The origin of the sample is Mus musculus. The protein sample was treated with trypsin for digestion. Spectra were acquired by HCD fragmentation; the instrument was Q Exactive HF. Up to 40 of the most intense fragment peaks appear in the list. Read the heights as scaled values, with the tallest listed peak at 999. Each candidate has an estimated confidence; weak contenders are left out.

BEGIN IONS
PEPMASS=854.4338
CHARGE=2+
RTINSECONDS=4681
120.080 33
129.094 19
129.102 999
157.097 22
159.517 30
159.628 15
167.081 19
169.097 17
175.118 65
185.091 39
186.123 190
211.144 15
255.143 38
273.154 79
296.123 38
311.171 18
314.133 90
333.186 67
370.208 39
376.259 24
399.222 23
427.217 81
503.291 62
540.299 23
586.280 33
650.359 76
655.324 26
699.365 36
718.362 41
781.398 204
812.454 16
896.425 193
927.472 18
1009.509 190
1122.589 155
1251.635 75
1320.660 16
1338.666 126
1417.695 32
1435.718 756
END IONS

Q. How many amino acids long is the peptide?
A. 16 amino acid residues.

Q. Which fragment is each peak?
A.
- Imm-F, 120.080
- internal PS-CO, 157.097
- internal PS-H2O, 167.081
- y1, 175.118
- internal PS, 185.091
- internal GK, 186.123
- b3-H2O, 255.143
- b3, 273.154
- internal PSE-H2O, 296.123
- internal PSE, 314.133
- y3, 333.186
- b4, 370.208
- internal PSEL, 427.217
- y5, 503.291
- internal PSELL, 540.299
- b6, 586.280
- y6, 650.359
- internal PSELLD, 655.324
- b7, 699.365
- y13++, 718.362
- y7, 781.398
- b8, 812.454
- y8, 896.425
- b9, 927.472
- y9, 1009.509
- y10, 1122.589
- y11, 1251.635
- y12-H2O, 1320.660
- y12, 1338.666
- y13-H2O, 1417.695
- y13, 1435.718

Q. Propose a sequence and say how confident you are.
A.
1. SGKPSELLDMFGISAR (prob. 0.99)

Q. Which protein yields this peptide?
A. Transketolase-like protein 2 (Tktl2, Q9D4D4), residues 600 to 615.

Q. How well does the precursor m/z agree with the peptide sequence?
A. The calculated value is m/z 854.4404, and the resulting error is -7.7 ppm.

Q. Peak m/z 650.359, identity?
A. Identity of m/z 650.359: y6 - the last 6 residues (FGISAR), charge 1+.